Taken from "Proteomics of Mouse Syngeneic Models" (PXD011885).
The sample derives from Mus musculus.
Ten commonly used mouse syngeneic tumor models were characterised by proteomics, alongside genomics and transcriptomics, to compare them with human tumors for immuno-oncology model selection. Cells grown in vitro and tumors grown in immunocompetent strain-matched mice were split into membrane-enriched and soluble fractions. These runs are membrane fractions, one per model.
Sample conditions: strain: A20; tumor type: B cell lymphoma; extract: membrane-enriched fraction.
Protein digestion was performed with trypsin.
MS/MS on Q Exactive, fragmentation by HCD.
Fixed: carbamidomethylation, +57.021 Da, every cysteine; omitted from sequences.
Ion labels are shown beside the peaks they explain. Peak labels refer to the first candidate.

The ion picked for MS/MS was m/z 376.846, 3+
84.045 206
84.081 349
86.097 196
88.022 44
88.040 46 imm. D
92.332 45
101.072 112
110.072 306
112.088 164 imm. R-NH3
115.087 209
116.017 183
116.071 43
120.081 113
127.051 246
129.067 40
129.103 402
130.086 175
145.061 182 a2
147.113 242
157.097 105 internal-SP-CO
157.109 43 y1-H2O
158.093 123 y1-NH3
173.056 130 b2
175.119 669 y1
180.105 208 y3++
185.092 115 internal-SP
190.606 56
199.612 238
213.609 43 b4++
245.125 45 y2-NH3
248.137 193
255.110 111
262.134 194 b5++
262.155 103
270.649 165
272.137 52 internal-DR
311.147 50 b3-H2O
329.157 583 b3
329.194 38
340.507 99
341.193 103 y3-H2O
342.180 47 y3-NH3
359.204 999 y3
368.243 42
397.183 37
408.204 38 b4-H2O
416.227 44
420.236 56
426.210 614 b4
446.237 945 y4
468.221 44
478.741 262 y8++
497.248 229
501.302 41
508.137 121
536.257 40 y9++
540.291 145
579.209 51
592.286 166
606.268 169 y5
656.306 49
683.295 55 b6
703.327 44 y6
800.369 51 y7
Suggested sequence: GDRPPCSPSR
Conf.: 0.99
Theoretical neutral mass: 1127.5142 Da; Matched intensity: 55%; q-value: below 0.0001; Organism: Mus musculus; Neutral mass: 1127.516 Da; Residues whose order the peaks leave open: P8-S9